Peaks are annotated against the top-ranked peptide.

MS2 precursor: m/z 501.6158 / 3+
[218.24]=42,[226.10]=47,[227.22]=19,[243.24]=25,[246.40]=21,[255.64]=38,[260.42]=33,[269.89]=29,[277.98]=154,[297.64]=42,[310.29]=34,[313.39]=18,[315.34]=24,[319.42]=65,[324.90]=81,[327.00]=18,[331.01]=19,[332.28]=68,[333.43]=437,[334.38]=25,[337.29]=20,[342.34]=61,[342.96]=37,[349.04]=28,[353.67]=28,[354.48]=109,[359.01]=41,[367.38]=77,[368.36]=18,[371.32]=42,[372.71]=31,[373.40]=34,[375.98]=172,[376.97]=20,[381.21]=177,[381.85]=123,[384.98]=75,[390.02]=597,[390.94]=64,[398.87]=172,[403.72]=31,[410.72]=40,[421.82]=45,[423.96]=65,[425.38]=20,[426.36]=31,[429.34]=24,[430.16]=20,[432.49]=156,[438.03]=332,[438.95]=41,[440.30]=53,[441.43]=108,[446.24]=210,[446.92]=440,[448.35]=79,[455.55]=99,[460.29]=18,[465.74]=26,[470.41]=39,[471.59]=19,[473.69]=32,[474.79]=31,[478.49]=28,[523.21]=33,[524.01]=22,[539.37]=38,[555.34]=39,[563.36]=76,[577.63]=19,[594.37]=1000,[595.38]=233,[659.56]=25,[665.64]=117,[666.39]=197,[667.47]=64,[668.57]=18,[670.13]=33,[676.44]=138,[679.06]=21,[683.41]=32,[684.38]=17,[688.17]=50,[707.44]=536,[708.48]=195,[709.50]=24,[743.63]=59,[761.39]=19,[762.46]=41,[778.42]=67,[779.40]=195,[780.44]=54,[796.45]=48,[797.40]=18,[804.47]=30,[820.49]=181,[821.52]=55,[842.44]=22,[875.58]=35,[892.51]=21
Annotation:
218.24 → y2
332.28 → y3
594.37 → y5
707.44 → y6
354.48 → y6^2
820.49 → y7
243.24 → b2
371.32 → b3
555.34 → b5
683.41 → b6
796.45 → b7
398.87 → b7^2
455.55 → b8^2
666.39 → b6-17
333.43 → b6-18^2
390.02 → b7-18^2
446.24 → b8-18^2
595.38 → y5 isotope
667.47 → b6-17 isotope
684.38 → b6 isotope
708.48 → y6 isotope
797.40 → b7 isotope
821.52 → y7 isotope
Proposed peptide: (+57.02)-QGKSPQLLVYNAK
Assignment confidence: fair
Observed mass: 1501.826 Da

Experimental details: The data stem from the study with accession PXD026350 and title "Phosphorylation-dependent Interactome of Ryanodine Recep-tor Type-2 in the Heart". Material from Mus musculus was analysed. The sample: material: heart ventricle lysate; treatment: anti-RyR2 antibody. Cleaved with trypsin. Spectra were acquired by CID fragmentation; the instrument was LTQ Orbitrap Discovery. Low-resolution MS/MS; allow 0.5 m/z on fragment masses.